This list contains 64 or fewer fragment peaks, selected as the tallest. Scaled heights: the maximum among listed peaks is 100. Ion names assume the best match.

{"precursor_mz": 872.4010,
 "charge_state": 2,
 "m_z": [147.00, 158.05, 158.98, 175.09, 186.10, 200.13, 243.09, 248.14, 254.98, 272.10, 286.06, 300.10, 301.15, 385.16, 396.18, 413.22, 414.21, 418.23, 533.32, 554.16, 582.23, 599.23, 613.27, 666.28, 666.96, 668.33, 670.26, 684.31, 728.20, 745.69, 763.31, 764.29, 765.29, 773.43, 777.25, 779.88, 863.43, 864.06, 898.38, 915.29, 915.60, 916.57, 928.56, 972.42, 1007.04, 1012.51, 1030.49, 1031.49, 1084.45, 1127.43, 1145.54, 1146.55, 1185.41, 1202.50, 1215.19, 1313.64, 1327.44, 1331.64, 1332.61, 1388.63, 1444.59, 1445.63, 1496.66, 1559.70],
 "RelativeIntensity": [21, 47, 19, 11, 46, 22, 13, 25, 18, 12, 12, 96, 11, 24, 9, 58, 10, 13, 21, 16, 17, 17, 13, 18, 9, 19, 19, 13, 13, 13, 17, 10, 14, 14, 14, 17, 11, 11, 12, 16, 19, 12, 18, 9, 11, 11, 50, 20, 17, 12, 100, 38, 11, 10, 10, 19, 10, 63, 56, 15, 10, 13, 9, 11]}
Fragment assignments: [(147.00, "y1"), (248.14, "y2"), (418.23, "y4"), (533.32, "y5"), (670.26, "y6"), (915.60, "y9"), (1030.49, "y10"), (1145.54, "y11"), (1331.64, "y12"), (666.28, "y12^2"), (1444.59, "y13"), (779.88, "y14^2"), (186.10, "b2"), (300.10, "b3"), (413.22, "b4"), (599.23, "b5"), (1496.66, "b14"), (1012.51, "y10-H2O"), (396.18, "b4-NH3"), (582.23, "b5-NH3"), (158.05, "a2"), (272.10, "a3"), (385.16, "a4"), (863.43, "parent-H2O^2"), (414.21, "b4+i"), (916.57, "y9+i"), (1031.49, "y10+i"), (1146.55, "y11+i"), (1332.61, "y12+i")]
Putative peptide: [+57.0215]-GANLWDDGSTHDAVTK
ID confidence: medium
Next best: nothing close
Measured neutral mass: 1742.787 Da

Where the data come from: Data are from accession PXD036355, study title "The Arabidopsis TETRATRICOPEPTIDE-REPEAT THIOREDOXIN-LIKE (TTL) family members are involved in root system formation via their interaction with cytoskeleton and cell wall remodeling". The sample was prepared from Arabidopsis thaliana. Sample details: material: seedlings (2-week-old); extract: anti-GFP immunoprecipitate. For digestion, trypsin was used. The data come from Orbitrap Fusion. Fragment tolerance: 0.5 m/z.